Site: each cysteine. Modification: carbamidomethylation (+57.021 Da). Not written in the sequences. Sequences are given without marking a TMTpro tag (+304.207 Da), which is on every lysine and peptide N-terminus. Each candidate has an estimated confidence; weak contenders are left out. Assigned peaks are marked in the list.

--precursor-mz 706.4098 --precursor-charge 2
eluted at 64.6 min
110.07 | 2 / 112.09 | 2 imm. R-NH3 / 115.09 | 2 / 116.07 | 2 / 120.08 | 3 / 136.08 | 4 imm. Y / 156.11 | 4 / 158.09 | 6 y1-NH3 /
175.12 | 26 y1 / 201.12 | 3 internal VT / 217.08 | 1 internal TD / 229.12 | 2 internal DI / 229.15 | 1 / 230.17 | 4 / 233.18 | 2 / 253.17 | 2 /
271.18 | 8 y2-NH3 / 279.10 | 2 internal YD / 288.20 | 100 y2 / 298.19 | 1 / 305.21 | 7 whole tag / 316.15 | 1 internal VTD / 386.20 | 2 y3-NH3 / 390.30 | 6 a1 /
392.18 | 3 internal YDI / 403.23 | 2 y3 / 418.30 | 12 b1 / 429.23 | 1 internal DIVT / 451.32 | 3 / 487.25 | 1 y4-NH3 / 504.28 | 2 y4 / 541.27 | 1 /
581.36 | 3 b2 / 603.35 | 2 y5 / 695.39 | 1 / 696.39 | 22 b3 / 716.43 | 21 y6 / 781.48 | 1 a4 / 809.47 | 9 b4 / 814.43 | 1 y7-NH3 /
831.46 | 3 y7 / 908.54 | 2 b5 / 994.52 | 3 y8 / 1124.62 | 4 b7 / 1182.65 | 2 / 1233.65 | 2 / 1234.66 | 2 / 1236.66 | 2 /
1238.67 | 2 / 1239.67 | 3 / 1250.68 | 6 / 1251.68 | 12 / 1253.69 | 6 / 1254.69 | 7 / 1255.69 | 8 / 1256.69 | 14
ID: LYDIVTDLR, 0.99
Mods: only the fixed ones
Calculated monoisotopic mass: 1410.8043 Da
Precursor error: +0.5 ppm
Matched intensity: 74%
Source protein: D-2-hydroxyglutarate dehydrogenase, mitochondrial (D2HGDH, Q8N465)
Protein positions: 411-419
Protein's organism: Homo sapiens

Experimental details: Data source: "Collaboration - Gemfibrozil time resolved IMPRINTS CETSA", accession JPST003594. The sample originates from Homo sapiens. The sample: strain: PC3; fraction: 12. Proteins were subjected to digestion with trypsin. Fragmentation was carried out by HCD, with Q Exactive as the instrument.